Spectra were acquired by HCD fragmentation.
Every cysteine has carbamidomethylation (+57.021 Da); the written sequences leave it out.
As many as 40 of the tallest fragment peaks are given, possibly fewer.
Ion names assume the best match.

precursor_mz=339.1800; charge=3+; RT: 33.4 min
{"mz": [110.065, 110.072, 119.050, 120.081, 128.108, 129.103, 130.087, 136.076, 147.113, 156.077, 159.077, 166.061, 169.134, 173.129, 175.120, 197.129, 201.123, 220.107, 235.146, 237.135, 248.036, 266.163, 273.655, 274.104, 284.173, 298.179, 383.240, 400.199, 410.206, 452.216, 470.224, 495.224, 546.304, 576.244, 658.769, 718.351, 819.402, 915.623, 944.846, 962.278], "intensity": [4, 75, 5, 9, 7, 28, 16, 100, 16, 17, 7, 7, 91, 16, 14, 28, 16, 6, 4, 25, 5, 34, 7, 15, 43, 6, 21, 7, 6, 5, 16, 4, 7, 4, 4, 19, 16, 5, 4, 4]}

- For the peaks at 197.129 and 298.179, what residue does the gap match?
  That is a gap of 101.050, so it matches threonine (T) (residue mass 101.048).

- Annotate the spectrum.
  147.113	y1
284.173	y2
383.240	y3
546.304	y4
273.655	y4^2
718.351	y6
819.402	y7
410.206	y7^2
197.129	b2
298.179	b3
470.224	b5
129.103	y1-18
130.087	y1-17
266.163	y2-18
452.216	b5-18
169.134	a2
159.077	int(TG)
173.129	int(VT-28)
201.123	int(VT)
237.135	int(VH)
274.104	int(TGD)
400.199	int(YVH)
110.072	imm. H
136.076	imm. Y

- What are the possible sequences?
  PVTGDYVHK
Conf.: 99%
Other possibilities: none close

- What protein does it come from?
  V-type proton ATPase 116 kDa subunit a 1 (ATP6V0A1, Q93050), residues 209 to 217.